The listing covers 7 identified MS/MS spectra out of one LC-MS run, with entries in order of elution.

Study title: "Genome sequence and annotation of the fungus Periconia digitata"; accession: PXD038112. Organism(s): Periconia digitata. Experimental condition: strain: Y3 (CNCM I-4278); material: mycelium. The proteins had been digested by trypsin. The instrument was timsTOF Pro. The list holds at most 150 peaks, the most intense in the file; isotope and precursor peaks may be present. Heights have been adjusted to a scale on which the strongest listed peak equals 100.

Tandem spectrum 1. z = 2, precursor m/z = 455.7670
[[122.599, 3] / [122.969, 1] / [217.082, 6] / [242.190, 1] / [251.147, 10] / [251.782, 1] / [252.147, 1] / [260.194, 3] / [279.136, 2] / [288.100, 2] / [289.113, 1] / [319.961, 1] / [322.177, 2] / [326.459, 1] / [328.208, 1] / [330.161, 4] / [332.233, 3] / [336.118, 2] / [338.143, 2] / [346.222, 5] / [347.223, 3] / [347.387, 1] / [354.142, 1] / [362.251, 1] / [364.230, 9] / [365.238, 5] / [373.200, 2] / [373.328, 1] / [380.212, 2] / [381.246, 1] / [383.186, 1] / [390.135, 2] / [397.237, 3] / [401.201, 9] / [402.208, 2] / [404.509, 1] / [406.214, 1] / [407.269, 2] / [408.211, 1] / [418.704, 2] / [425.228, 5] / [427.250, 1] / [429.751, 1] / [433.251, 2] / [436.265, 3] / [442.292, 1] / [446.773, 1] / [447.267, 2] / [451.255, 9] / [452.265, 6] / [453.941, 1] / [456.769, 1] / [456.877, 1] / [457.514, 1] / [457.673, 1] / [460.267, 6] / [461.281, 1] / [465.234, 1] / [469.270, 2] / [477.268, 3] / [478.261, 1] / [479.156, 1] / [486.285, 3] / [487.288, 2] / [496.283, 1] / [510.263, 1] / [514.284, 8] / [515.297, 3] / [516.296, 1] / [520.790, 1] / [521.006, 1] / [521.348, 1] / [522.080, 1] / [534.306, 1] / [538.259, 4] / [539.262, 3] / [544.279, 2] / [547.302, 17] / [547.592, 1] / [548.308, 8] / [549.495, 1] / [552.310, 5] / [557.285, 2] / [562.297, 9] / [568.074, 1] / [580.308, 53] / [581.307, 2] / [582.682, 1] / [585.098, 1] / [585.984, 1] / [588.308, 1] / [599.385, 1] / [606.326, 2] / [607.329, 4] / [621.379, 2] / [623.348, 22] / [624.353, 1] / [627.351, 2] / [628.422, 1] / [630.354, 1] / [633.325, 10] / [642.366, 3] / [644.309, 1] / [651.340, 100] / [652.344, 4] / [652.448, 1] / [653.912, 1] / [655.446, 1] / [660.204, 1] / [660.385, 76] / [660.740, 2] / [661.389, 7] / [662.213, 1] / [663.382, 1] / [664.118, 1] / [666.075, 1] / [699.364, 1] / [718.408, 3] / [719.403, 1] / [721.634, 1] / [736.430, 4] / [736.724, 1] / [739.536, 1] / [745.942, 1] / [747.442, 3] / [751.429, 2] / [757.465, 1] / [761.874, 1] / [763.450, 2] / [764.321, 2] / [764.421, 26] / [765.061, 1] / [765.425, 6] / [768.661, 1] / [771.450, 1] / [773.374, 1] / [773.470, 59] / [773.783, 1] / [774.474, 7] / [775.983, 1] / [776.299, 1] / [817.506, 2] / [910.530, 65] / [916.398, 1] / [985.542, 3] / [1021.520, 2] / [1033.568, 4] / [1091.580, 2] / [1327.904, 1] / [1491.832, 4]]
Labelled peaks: 260.194 -> y2+ +IK; 460.267 -> y4+ +EA; 547.302 -> y5+ +S; 660.385 -> y6+ +I; 773.470 -> y7+ +L; 251.147 -> b2+ +HL; 364.230 -> b3+ +I; 580.308 -> b5+ +SE; 651.340 -> b6+ +A; 764.421 -> b7+ +I; 346.222 -> b3-H2O+; 433.251 -> b4-H2O+; 562.297 -> b5-H2O+; 633.325 -> b6-H2O+; 552.310 -> a5+; 623.348 -> a6+; 736.430 -> a7+; 910.530 -> prec+; 330.161 -> int ISE; 401.201 -> int ISEA; 402.208 -> int ISEA isotope; 548.308 -> y5+ isotope; 581.307 -> b5+ isotope; 624.353 -> a6+ isotope; 652.344 -> b6+ isotope; 661.389 -> y6+ isotope; 765.425 -> b7+ isotope; 774.474 -> y7+ isotope
First choice: HLISEAIK
P(correct): 0.99
Chemical formula: C41H71N11O12
Matched intensity: 73%
Cleavages seen: 7 of 7
Measured neutral mass: 909.519 Da

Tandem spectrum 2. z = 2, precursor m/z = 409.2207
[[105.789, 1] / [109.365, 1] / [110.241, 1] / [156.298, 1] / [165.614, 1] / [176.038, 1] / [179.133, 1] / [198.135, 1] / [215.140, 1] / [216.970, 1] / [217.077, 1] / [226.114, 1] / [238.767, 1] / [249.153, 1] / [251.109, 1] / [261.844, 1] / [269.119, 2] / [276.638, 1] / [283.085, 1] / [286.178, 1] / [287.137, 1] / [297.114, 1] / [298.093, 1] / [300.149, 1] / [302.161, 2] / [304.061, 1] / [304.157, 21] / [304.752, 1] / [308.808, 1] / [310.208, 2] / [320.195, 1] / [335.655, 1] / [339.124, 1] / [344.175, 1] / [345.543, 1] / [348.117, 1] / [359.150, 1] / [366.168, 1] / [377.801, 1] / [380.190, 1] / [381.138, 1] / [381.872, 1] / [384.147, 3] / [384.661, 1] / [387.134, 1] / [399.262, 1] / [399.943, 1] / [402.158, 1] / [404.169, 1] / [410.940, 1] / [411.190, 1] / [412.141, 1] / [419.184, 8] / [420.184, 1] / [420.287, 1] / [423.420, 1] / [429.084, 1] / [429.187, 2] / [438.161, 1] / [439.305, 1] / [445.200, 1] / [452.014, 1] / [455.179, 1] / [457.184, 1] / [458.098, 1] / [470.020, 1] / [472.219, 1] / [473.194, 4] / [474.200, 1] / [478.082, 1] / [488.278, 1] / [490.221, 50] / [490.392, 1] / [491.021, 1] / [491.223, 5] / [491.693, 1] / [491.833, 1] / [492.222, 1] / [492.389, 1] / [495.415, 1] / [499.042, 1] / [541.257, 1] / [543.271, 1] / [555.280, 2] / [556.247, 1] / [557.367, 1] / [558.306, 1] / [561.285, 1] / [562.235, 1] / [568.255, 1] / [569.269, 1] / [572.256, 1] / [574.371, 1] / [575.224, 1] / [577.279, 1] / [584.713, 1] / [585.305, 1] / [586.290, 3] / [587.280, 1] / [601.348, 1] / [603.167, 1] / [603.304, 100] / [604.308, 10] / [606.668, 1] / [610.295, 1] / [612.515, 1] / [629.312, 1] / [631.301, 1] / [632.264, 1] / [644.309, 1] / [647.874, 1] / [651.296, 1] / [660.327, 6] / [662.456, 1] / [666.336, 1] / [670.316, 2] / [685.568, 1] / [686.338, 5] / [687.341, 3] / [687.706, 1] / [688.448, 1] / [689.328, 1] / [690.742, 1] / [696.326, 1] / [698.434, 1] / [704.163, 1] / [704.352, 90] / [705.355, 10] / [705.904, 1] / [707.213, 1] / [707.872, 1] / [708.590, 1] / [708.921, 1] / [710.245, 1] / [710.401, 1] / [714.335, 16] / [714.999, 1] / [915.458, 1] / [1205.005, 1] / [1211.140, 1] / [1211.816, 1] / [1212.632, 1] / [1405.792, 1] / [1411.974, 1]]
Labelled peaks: 304.157 -> y2+ +ER; 419.184 -> y3+ +D; 490.221 -> y4+ +A; 603.304 -> y5+ +I; 704.352 -> y6+ +T; 215.140 -> b2+ +LT; 399.262 -> b4+ +IA; 402.158 -> y3-NH3+; 473.194 -> y4-NH3+; 686.338 -> y6-H2O+; 310.208 -> b3-H2O+; 420.184 -> y3+ isotope; 474.200 -> y4-NH3+ isotope; 491.223 -> y4+ isotope; 492.222 -> y4+ 2nd isotope; 604.308 -> y5+ isotope; 687.341 -> y6-H2O+ isotope; 705.355 -> y6+ isotope
First choice: LTIADER
P(correct): 0.99
Chemical formula: C34H60N10O13
Matched intensity: 80%
Cleavages seen: 5 of 6
Measured neutral mass: 816.427 Da

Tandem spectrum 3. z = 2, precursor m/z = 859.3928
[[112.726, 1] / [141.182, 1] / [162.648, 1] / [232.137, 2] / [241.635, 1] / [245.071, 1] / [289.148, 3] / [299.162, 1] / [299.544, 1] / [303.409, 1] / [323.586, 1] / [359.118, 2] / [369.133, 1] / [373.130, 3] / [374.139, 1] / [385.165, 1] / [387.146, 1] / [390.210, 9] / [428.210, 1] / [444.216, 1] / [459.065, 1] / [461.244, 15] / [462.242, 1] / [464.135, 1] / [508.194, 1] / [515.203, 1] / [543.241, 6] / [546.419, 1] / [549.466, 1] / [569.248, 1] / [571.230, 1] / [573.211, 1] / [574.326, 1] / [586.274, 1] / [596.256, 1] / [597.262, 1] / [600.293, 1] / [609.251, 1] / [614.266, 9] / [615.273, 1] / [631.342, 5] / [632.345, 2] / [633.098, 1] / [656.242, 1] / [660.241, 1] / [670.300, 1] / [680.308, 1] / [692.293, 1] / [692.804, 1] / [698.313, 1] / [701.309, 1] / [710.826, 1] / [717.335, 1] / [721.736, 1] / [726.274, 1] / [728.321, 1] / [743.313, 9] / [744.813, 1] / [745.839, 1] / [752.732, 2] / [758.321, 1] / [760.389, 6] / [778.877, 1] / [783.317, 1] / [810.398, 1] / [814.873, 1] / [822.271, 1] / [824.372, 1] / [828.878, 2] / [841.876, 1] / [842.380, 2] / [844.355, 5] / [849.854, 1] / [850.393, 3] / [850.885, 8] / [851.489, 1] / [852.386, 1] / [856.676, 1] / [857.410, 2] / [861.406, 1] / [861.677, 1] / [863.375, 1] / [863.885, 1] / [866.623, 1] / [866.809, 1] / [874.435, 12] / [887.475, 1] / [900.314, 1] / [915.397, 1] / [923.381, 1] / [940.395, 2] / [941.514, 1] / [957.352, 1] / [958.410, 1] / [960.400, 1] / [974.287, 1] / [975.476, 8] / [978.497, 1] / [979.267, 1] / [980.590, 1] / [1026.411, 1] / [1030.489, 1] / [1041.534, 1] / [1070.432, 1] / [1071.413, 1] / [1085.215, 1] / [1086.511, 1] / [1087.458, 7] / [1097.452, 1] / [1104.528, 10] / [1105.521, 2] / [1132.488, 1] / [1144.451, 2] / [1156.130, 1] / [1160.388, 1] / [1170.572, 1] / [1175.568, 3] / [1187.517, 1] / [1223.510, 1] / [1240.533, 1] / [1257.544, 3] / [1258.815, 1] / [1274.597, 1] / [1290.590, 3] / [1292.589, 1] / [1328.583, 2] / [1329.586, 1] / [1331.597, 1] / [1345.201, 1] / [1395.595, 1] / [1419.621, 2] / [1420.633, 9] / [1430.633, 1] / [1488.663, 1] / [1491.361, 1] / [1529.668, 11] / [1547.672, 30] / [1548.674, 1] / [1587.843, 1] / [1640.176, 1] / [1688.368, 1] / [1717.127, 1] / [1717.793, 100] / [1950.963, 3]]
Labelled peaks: 232.137 -> y2+ +GR; 390.210 -> y4+ +TG; 461.244 -> y5+ +A; 574.326 -> y6+ +I; 631.342 -> y7+ +G; 760.389 -> y8+ +E; 874.435 -> y9+ +N; 975.476 -> y10+ +T; 1104.528 -> y11+ +E; 1175.568 -> y12+ +A; 1290.590 -> y13+ +D; 1419.621 -> y14+ +E; 1547.672 -> y15+ +Q; 428.210 -> b4+; 543.241 -> b5+ +D; 614.266 -> b6+ +A; 743.313 -> b7+ +E; 844.355 -> b8+ +T; 958.410 -> b9+ +N; 1087.458 -> b10+ +E; 1144.451 -> b11+ +G; 1257.544 -> b12+ +I; 1328.583 -> b13+ +A; 444.216 -> y5-NH3+; 857.410 -> y9-NH3+; 1086.511 -> y11-H2O+; 701.309 -> y14-H2O++; 1529.668 -> y15-H2O+; 814.873 -> y16-H2O++; 596.256 -> b6-H2O+; 597.262 -> b6-NH3+; 726.274 -> b7-NH3+; 940.395 -> b9-H2O+; 1070.432 -> b10-NH3+; 1240.533 -> b12-NH3+; 586.274 -> a6+; 850.393 -> prec-H2O++; 850.885 -> prec-NH3++; 1717.793 -> prec+; 373.130 -> int QED; 615.273 -> b6+ isotope; 632.345 -> y7+ isotope; 1329.586 -> b13+ isotope; 1548.674 -> y15+ isotope
First choice: AVQEDAETNEGIATGGR
P(correct): 0.99
Chemical formula: C68H112N22O30
Matched intensity: 80%
Cleavages seen: 13 of 16
Measured neutral mass: 1716.771 Da

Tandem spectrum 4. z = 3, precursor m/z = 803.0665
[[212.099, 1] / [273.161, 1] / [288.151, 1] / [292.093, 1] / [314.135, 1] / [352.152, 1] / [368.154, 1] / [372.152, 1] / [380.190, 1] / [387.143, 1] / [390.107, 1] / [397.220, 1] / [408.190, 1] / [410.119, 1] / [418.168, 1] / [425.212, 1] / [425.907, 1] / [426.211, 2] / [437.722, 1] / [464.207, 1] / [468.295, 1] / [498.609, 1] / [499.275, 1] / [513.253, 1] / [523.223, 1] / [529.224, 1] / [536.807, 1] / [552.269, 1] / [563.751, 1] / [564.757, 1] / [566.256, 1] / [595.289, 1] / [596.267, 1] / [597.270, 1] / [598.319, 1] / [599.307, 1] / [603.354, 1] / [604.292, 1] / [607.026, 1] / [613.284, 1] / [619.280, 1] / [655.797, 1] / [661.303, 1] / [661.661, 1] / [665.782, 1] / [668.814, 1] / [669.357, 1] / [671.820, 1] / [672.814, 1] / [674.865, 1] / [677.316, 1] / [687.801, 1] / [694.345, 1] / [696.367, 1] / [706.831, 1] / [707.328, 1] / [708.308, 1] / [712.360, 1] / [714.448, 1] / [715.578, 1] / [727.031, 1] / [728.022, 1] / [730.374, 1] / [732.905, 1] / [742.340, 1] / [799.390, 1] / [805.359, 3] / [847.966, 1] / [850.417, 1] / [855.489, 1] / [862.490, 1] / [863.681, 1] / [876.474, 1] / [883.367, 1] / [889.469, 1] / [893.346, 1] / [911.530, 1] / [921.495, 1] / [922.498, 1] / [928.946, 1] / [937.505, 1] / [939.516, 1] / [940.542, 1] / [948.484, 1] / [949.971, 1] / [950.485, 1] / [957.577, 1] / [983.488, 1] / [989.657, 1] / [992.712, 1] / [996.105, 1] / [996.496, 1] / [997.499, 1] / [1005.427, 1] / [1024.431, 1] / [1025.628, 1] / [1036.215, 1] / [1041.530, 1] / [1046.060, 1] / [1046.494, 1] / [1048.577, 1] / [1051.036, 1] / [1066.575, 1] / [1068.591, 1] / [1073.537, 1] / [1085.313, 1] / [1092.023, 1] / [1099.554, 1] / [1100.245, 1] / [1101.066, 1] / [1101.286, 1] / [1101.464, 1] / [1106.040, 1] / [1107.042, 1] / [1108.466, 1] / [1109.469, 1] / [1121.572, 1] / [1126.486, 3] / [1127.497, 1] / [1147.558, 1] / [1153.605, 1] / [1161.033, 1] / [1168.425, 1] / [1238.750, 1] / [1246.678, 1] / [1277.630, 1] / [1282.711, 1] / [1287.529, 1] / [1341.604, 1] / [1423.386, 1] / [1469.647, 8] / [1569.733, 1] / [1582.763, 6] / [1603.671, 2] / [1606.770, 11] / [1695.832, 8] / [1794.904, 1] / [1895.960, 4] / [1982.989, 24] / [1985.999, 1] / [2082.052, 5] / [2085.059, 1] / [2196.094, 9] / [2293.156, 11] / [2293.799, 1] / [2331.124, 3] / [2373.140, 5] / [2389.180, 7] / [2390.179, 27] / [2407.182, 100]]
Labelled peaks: 1126.486 -> y9+; 563.751 -> y9++; 1341.604 -> y11+ +SK; 706.831 -> y12++ +A; 1582.763 -> y14+ +LG; 1695.832 -> y15+ +I; 1794.904 -> y16+ +V; 1895.960 -> y17+ +T; 948.484 -> y17++; 1982.989 -> y18+ +S; 2082.052 -> y19+ +V; 1041.530 -> y19++; 2196.094 -> y20+ +N; 2293.156 -> y21+ +P; 212.099 -> b2+ +NP; 425.212 -> b4+ +NV; 613.284 -> b6+ +ST; 712.360 -> b7+ +V; 1066.575 -> b11+; 1153.605 -> b12+ +S; 1051.036 -> b20++; 883.367 -> y7-NH3+; 1108.466 -> y9-H2O+; 619.280 -> y10-NH3++; 983.488 -> y18-NH3++; 408.190 -> b4-NH3+; 595.289 -> b6-H2O+; 596.267 -> b6-NH3+; 694.345 -> b7-H2O+; 921.495 -> b9-NH3+; 1048.577 -> b11-H2O+; 397.220 -> a4+; 2407.182 -> prec+; 390.107 -> int DNC[Carbamidomethyl]; 598.319 -> int PNVSTV; 597.270 -> b6-NH3+ isotope; 922.498 -> b9-NH3+ isotope; 1109.469 -> y9-H2O+ isotope; 1127.497 -> y9+ isotope
First choice: NPNVSTVILGASKPEQVHDNC[Carbamidomethyl]K
P(correct): 0.90
Chemical formula: C101H167N31O35S
Matched intensity: 64%
Cleavages seen: 13 of 21
Measured neutral mass: 2406.178 Da

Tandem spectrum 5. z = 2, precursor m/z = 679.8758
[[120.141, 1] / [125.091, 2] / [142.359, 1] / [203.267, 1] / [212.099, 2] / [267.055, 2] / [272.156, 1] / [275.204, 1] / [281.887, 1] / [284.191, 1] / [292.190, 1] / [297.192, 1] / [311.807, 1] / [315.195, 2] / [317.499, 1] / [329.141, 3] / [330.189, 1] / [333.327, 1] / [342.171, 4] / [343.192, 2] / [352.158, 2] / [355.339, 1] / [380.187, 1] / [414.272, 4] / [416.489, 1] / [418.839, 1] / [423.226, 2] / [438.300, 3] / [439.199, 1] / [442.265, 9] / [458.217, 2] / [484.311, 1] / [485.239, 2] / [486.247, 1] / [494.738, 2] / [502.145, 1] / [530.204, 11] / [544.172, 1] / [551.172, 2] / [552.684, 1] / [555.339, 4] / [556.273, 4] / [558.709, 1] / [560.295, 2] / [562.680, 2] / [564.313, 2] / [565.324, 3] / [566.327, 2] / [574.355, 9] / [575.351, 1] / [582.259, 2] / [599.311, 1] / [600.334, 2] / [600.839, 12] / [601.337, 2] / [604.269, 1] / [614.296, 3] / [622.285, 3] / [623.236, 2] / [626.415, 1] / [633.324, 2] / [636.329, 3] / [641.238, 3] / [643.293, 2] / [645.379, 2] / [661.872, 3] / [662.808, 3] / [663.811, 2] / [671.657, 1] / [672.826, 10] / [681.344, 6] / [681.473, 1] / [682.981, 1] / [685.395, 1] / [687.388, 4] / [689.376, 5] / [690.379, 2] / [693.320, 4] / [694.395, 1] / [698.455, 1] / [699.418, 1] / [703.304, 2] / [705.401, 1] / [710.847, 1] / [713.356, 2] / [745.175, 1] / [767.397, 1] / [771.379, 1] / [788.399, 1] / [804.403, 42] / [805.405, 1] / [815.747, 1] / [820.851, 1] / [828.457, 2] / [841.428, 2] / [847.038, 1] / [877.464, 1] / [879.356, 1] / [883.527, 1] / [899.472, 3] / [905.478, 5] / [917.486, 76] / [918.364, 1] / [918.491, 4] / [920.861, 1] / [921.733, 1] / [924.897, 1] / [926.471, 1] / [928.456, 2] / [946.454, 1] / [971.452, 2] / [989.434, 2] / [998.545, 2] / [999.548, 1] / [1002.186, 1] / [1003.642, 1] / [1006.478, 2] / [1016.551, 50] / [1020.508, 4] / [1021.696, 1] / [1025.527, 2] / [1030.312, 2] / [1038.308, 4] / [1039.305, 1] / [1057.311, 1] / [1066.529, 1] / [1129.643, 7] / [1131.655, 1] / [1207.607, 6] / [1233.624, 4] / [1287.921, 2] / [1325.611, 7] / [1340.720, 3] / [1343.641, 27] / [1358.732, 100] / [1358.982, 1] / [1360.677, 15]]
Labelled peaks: 275.204 -> y2+ +KK; 574.355 -> y5+ +ADL; 689.376 -> y6+ +D; 804.403 -> y7+ +D; 917.486 -> y8+ +L; 1016.551 -> y9+ +V; 1129.643 -> y10+ +L; 565.324 -> y10++; 600.839 -> y11++ +A; 343.192 -> b4+; 442.265 -> b5+ +V; 555.339 -> b6+ +L; 971.452 -> b10+; 899.472 -> y8-H2O+; 998.545 -> y9-H2O+; 212.099 -> b3-H2O+; 767.397 -> b8-H2O+; 1066.529 -> b11-H2O+; 1358.732 -> prec+; 272.156 -> int SAL; 601.337 -> y11++ isotope; 690.379 -> y6+ isotope; 805.405 -> y7+ isotope; 918.491 -> y8+ isotope; 999.548 -> y9-H2O+ isotope
First choice: ASALVLDDADLKK
P(correct): 0.99
Chemical formula: C59H103N15O21
Matched intensity: 59%
Cleavages seen: 9 of 12
Measured neutral mass: 1357.737 Da

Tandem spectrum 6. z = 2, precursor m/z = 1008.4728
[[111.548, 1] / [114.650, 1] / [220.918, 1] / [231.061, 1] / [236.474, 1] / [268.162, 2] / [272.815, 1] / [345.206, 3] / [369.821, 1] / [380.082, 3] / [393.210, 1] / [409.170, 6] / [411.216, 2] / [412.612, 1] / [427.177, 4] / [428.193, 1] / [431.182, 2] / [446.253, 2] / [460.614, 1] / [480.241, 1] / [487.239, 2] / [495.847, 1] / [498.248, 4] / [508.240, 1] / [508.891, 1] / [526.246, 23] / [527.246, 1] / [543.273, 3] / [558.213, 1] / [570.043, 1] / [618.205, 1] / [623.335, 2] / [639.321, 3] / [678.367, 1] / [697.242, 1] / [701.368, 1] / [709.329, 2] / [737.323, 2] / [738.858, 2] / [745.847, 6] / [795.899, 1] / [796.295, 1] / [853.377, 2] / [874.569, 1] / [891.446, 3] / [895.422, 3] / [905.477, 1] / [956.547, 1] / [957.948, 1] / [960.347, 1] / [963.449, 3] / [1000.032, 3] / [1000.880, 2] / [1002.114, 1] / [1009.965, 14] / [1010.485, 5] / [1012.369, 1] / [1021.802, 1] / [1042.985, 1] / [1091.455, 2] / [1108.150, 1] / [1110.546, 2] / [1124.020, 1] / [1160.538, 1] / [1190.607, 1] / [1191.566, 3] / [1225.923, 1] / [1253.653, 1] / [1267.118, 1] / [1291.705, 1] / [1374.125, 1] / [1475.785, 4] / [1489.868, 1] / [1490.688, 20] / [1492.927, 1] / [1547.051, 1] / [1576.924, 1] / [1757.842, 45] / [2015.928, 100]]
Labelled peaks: 345.206 -> y3+ +PTK; 446.253 -> y4+ +T; 1191.566 -> y11+; 1490.688 -> y14+ +PMA; 745.847 -> y14++; 1757.842 -> y17+ +PAV; 427.177 -> b4+; 526.246 -> b5+ +V; 409.170 -> b4-H2O+; 498.248 -> a5+; 2015.928 -> prec+; 268.162 -> int PAV; 527.246 -> b5+ isotope
First choice: EEPAVPMATEETDIGTPTK
P(correct): 0.90
Chemical formula: C85H138N20O34S
Matched intensity: 72%
Cleavages seen: 6 of 18
Measured neutral mass: 2014.931 Da

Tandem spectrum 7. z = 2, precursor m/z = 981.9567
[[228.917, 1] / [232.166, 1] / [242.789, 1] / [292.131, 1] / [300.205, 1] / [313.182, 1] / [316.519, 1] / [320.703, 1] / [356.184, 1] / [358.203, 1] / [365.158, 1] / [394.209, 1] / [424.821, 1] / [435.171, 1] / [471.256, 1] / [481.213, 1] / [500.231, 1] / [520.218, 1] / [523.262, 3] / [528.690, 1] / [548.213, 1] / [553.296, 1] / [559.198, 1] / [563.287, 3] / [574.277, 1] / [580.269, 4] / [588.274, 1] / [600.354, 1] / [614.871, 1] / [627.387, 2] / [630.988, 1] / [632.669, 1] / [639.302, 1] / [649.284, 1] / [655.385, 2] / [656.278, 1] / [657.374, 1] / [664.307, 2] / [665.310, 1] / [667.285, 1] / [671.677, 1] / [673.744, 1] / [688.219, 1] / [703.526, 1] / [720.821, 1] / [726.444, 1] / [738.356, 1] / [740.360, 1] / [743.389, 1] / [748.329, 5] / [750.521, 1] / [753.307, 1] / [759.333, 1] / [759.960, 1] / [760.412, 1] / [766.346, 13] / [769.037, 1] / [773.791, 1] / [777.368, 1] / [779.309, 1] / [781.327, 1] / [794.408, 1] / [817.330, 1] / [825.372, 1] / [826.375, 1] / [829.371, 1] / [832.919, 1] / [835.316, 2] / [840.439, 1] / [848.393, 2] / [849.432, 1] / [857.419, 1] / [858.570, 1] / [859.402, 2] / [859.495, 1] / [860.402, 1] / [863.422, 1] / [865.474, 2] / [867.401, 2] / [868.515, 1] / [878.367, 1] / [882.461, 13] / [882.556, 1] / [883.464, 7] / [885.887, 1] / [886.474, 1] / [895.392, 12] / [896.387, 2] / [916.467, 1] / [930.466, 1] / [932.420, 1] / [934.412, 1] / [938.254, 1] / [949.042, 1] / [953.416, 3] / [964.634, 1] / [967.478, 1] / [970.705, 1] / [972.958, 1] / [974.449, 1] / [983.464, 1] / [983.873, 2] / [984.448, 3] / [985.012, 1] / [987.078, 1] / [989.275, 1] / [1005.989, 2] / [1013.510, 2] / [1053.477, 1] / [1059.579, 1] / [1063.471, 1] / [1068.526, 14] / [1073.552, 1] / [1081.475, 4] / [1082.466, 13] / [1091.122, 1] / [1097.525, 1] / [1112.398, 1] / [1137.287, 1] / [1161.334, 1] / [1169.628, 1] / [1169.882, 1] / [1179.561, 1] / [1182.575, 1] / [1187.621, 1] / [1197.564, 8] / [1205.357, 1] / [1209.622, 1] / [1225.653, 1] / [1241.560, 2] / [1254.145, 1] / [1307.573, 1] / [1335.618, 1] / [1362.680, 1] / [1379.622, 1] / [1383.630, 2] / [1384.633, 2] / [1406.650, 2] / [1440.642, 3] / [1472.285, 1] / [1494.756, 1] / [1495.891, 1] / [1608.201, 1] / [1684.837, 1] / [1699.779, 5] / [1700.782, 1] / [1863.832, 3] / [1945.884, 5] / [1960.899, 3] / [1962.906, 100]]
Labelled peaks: 358.203 -> y3+ +NPK; 882.461 -> y8+; 1068.526 -> y10+ +GE; 1197.564 -> y11+ +E; 1383.630 -> y12+ +W; 1440.642 -> y13+ +G; 720.821 -> y13++; 1863.832 -> y16+ +FFE; 932.420 -> y16++; 394.209 -> b3+ +VFF; 523.262 -> b4+ +E; 580.269 -> b5+ +G; 766.346 -> b6+ +W; 895.392 -> b7+ +E; 1081.475 -> b9+ +GE; 1307.573 -> b11+ +PE; 1179.561 -> y11-H2O+; 1699.779 -> y15-NH3+; 748.329 -> b6-H2O+; 934.412 -> b8-H2O+; 738.356 -> a6+; 867.401 -> a7+; 972.958 -> prec-H2O++; 1962.906 -> prec+; 520.218 -> int FEGW; 639.302 -> int PEGQLN; 883.464 -> y8+ isotope; 1384.633 -> y12+ isotope; 1700.782 -> y15-NH3+ isotope
First choice: VFFEGWEGEPEGQLNPK
P(correct): 0.99
Chemical formula: C91H127N21O28
Matched intensity: 64%
Cleavages seen: 9 of 16
Measured neutral mass: 1961.899 Da